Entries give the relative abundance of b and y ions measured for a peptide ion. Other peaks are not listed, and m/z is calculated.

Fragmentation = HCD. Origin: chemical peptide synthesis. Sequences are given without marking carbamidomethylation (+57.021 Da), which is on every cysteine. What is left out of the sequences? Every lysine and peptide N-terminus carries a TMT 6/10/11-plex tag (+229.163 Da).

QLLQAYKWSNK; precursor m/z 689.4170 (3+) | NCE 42
358.229	100	b1
376.276	35	y1
471.313	61	b2
490.319	21	y2
560.848	6	y5^2+
577.351	42	y3
584.397	39	b3
642.379	8	y6^2+
652.411	17	b7^2+
677.898	10	y7^2+
712.456	35	b4
741.927	9	y8^2+
745.450	4	b8^2+
763.430	34	y4
783.493	25	b5
788.966	2	b9^2+
798.469	9	y9^2+
845.988	4	b10^2+
855.011	13	y10^2+
946.556	18	b6
1120.688	6	y5
1283.751	5	y6
1354.788	5	y7

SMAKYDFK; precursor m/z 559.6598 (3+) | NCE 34
317.202	10	b1
376.276	19	y1
438.772	11	b4^2+
448.243	6	b2
519.280	5	b3
520.304	5	b5^2+
523.344	63	y2
577.818	100	b6^2+
579.850	9	y5^2+
615.368	10	y6^2+
638.371	9	y3
651.352	6	b7^2+
680.889	11	y7^2+
801.434	8	y4

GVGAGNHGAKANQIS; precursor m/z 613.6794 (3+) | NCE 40
110.071	91	H immonium
287.192	8	b1
386.260	13	b2
411.725	21	b7^2+
440.235	29	b8^2+
443.282	12	b3
475.754	11	b9^2+
514.319	16	b4
571.340	26	b5
654.383	8	b10^2+
685.383	100	b6
746.923	8	b12^2+
889.530	4	y6
960.568	4	y7
1017.589	11	y8

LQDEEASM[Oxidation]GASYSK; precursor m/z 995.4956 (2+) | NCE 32
343.254	48	b1
376.276	35	y1
463.308	41	y2
471.313	31	b2
586.340	100	b3
626.371	23	y3
713.403	33	y4
715.382	29	b4
784.440	11	y5
841.462	34	y6
844.425	45	b5
915.462	32	b6
988.497	27	y7
1002.494	23	b7
1075.529	9	y8
1146.566	8	y9
1149.530	4	b8
1206.551	3	b9
1275.609	5	y10
1277.588	6	b10
1364.620	3	b11
1404.651	10	y11
1519.678	4	y12
1527.683	2	b12
1614.715	2	b13

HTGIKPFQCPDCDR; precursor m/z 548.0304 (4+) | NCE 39
175.119	13	y1
184.118	1	b1^2+
234.642	2	b2^2+
263.153	6	b3^2+
290.146	2	y2
319.695	2	b4^2+
331.632	9	y5^2+
332.552	18	b5^3+
364.903	2	b6^3+
367.229	9	b1
411.647	1	y6^2+
413.925	1	b7^3+
450.177	21	y3
456.612	1	b8^3+
468.277	3	b2
498.324	100	b5^2+
525.298	12	b3
546.850	1	b6^2+
565.203	9	y4
620.384	13	b7^2+
638.382	4	b4
662.256	38	y5
684.414	9	b8^2+
822.287	8	y6
950.345	1	y7

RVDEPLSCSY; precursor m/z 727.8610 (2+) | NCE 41
182.081	40	y1
269.113	24	y2
386.271	22	b1
413.735	72	b5^2+
470.277	33	b6^2+
485.340	9	b2
513.793	14	b7^2+
600.367	100	b3
729.409	40	b4
826.462	9	b5
939.546	14	b6
1026.578	9	b7

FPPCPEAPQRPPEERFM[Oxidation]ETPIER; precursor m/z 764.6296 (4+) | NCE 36
175.119	68	y1
377.239	100	b1
474.291	10	b2
514.298	16	y4
597.800	3	y9^2+
615.346	19	y5
662.322	35	y10^2+
673.342	10	b15^3+
700.349	58	y17^3+
705.364	13	b10^2+
731.375	45	b4
744.389	16	y6
753.890	10	b11^2+
771.377	6	b17^3+
775.715	10	y19^3+
814.391	6	b18^3+
823.896	19	y13^2+
861.409	19	y21^3+
866.938	26	b13^2+
893.760	68	y22^3+
931.459	13	b14^2+
957.470	39	b6
961.133	16	b22^3+
1009.509	10	b15^2+
1028.507	13	b7
1221.083	6	b18^2+

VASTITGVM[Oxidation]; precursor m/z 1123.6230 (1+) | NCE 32
166.053	9	y1
322.143	3	y3
329.239	41	b1
400.276	40	b2
423.191	6	y4
487.308	36	b3
588.355	100	b4
701.440	82	b5
795.392	2	y8
802.487	62	b6
859.509	83	b7
958.577	67	b8

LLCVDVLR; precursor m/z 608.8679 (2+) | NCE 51
175.119	100	y1
288.203	12	y2
343.254	61	b1
387.271	36	y3
456.338	40	b2
502.298	3	y4
601.367	3	y5
616.369	29	b3
715.437	3	b4
761.397	4	y6
830.464	23	b5
874.482	2	y7